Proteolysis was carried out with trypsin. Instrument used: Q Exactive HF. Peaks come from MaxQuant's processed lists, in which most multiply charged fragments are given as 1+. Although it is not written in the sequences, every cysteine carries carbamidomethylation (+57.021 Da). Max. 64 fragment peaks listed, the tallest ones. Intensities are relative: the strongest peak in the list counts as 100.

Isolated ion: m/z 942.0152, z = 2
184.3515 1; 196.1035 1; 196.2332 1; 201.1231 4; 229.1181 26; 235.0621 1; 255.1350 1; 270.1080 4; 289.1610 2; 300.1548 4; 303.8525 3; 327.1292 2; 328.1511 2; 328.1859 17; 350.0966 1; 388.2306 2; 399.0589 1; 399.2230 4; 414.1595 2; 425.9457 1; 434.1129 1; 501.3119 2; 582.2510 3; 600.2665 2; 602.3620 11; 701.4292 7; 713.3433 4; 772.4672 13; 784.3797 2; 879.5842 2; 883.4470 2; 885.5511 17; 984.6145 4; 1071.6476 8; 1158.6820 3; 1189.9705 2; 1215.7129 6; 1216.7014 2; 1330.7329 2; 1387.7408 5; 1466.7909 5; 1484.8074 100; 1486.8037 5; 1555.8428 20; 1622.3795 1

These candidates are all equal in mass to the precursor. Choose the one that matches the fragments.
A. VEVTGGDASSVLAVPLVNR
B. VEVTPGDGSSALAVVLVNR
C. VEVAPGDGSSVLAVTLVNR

VEVAPGDGSSVLAVTLVNR (C). Matched b and y ions stand at 6 for A, 6 for B and 18 for C.

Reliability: 99%
Peak labels: 201.12 is a2+, 229.12 is b2+, 270.11 is internal-PGD, 289.16 is y2+, 300.15 is internal-EVA, 327.13 is internal-PGDG, 328.19 is b3+, 388.23 is y3+, 399.22 is b4+, 414.16 is internal-PGDGS, 501.31 is y4+, 602.36 is y5+, 701.43 is y6+, 772.47 is y7+, 885.55 is y8+, 984.61 is y9+, 1071.65 is y10+, 1158.68 is y11+, 1215.71 is y12+, 1330.73 is y13+, 1387.74 is y14+, 1466.79 is y15-H2O+, 1484.81 is y15+, 1555.84 is y16+